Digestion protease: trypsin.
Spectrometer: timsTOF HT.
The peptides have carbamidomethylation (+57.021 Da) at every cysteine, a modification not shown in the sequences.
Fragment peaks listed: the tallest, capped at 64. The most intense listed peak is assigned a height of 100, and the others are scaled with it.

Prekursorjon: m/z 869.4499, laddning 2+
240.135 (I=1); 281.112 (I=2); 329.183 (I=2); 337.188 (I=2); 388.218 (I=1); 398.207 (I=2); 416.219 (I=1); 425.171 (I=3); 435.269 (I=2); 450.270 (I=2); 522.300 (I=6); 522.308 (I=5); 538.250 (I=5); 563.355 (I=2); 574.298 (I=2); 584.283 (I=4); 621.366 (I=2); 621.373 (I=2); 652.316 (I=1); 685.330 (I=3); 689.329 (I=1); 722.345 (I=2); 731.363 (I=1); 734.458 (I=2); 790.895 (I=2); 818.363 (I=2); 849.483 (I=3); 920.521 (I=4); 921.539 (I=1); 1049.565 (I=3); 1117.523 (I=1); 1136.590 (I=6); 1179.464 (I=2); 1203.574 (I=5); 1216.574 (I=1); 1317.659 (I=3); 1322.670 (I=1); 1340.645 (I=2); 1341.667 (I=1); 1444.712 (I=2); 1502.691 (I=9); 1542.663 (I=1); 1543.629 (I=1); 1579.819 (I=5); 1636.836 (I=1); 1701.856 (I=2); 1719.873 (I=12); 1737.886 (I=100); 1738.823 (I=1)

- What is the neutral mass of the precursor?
  1736.885 Da; that is (m/z − 1.00728) times 2.

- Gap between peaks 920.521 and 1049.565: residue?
  The step is 129.044; glutamate (E) has residue mass 129.043 and matches it.

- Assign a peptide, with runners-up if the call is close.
  TGLGSWSEADLVSFLR [0.99]

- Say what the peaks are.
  [(329.183, "b4"), (388.218, "a5"), (398.207, "b5-H2O"), (416.219, "b5"), (435.269, "y3"), (522.300, "y4"), (584.283, "b6-H2O"), (621.373, "y5"), (689.329, "b7"), (734.458, "y6"), (818.363, "b8"), (849.483, "y7"), (920.521, "y8"), (1049.565, "y9"), (1117.523, "b11"), (1136.590, "y10"), (1216.574, "b12"), (1322.670, "y11"), (1579.819, "y14"), (1636.836, "y15"), (1737.886, "precursor")]

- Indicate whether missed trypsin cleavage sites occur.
  None.